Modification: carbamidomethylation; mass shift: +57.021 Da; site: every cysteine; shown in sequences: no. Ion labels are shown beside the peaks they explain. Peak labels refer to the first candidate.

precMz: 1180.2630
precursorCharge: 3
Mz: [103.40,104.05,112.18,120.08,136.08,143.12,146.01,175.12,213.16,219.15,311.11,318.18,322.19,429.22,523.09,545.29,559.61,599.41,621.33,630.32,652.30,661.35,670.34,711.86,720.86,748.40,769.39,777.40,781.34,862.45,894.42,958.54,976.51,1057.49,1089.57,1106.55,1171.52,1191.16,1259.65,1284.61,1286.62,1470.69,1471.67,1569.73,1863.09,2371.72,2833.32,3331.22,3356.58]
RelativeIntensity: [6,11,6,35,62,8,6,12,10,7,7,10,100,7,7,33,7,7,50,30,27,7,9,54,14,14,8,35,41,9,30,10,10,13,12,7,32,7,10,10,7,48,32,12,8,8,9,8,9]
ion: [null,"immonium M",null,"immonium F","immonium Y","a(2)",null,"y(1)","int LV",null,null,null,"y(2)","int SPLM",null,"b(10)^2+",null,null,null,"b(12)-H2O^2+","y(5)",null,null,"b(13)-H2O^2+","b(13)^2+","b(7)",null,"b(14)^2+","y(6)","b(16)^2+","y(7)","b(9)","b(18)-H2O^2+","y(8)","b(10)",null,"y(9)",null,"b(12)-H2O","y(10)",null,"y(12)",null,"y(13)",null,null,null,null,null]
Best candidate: AVTFNKSPLMSTYLVAFVVGELNYIETNDFR, 0.99
Calculated monoisotopic mass: 3537.7854 Da
Mass error: -5.1 ppm
Bond coverage: 16 of 30
Source protein: Aminopeptidase (NCU09228, Q7S394)
Protein positions: 292-322
Protein's organism: Neurospora crassa
Measured neutral mass: 3537.767 Da

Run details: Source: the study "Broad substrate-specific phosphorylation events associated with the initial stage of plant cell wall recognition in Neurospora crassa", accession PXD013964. Source species: Neurospora crassa. Sample conditions: strain: FGSC 2489; genotype: wild type; medium: Vogel's salts, pre-grown on 2% sucrose; treatment: D-xylose; dose: 2 mM; time: 2 minute. The digest was prepared with trypsin. Instrument | Q Exactive.